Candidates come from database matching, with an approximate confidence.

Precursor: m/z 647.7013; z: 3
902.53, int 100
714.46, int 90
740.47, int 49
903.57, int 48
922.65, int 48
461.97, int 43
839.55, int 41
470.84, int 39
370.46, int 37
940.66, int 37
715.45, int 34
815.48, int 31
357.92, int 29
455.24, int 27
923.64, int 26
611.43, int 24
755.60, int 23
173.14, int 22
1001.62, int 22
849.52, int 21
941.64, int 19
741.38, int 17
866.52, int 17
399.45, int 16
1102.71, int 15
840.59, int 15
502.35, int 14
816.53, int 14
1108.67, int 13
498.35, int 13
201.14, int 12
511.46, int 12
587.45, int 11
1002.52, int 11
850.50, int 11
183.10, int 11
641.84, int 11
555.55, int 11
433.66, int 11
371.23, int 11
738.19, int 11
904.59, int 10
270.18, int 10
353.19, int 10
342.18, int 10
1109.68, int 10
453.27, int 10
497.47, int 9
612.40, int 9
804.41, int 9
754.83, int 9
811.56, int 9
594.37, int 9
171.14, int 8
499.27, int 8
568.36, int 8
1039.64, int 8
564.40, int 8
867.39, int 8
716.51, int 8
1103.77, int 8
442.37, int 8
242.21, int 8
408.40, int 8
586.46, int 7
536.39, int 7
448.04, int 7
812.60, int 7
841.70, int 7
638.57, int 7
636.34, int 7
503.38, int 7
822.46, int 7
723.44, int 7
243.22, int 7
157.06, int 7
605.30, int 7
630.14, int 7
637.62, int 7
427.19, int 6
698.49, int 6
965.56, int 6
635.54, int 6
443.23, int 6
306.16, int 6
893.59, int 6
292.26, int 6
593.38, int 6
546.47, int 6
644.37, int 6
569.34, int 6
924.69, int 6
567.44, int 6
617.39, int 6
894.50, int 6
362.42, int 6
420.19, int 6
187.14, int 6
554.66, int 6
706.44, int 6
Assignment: KIQQIEVTVSTPDELIK, probability 99%
Chemical formula: C86H149N21O29 | Calculated mass: 1940.0830 Da | Precursor mass error: -0.5 ppm | Cleavages seen: 11 of 16 | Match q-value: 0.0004 | Residues the ladder does not order: K1-Q4, L15-K17
Fragment annotation:
- y8, 902.53
- y6, 714.46
- b6, 740.47
- y8 iso1, 903.57
- b8-H2O++, 461.97
- b7, 839.55
- b8++, 470.84
- b8, 940.66
- y6 iso1, 715.45
- y7, 815.48
- y6++, 357.92
- b5, 611.43
- y9, 1001.62
- b8 iso1, 941.64
- b6 iso1, 741.38
- y10, 1102.71
- b7 iso1, 840.59
- y4, 502.35
- y7 iso1, 816.53
- b10-H2O, 1108.67
- b4, 498.35
- b9-H2O++, 511.46
- y9 iso1, 1002.52
- parent-H2O+++, 641.84
- b10-H2O iso1, 1109.68
- b5 iso1, 612.40
- a7, 811.56
- b5-NH3, 594.37
- b9, 1039.64
- y10 iso1, 1103.77
- y7++, 408.40
- b6-NH3, 723.44
- b5-H2O, 593.38
- y5, 617.39
- y3++, 187.14

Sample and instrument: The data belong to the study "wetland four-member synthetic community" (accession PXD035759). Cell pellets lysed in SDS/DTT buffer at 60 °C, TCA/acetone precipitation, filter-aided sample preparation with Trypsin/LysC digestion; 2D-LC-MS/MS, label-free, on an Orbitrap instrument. Recorded for this sample: organism: Ruminiclostridium cellulolyticum + Desulfovibrio vulgaris + Methanospirillum hungatei + Methanosaeta concilii; strain: H10 + Hildenborough + JF-1 + GP6; material: cells (quad-culture cell pellet); medium: modified VM medium with 10 g/L cellulose. Proteolytic enzyme: trypsin. The spectra come from LTQ Orbitrap Elite, and fragmentation was by HCD. MS2 resolution: low (0.5 m/z tolerance).